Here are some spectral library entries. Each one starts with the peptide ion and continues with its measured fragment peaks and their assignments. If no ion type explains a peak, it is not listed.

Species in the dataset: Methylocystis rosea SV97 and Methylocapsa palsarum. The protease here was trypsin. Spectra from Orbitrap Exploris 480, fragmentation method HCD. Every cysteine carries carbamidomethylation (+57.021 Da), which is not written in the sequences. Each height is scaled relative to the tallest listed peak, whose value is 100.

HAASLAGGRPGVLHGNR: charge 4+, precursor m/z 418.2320
173.130|10 "internal SL-CO"
175.120|19 "y1"
181.109|33 "a2"
201.124|8 "internal SL"
209.104|68 "b2"
242.127|50 "y4++"
251.150|6 "internal LH"
254.152|10 "internal PGV"
280.143|8 "b3"
298.669|8 "y5++"
346.186|56 "y3"
349.166|8 "b4-H2O"
367.173|21 "b4"
397.556|7 "y12+++"
397.889|8 "y12+++ M+1"
413.981|6 "p-NH3++++"
442.247|10 "b14+++"
462.250|16 "b5-H2O"
480.261|12 "b5"
483.244|48 "y4"
488.262|19 "b11++"
537.798|38 "b12++"
551.801|7 "y11-NH3++"
552.299|8 "y11-NH3++ M+1"
560.313|87 "y11++"
585.335|7 "b13-H2O++"
594.343|33 "b13++"
595.833|100 "y12++"
652.373|20 "y13++"
695.892|28 "y14++"
849.471|9 "y8"
Estimated probability: 99%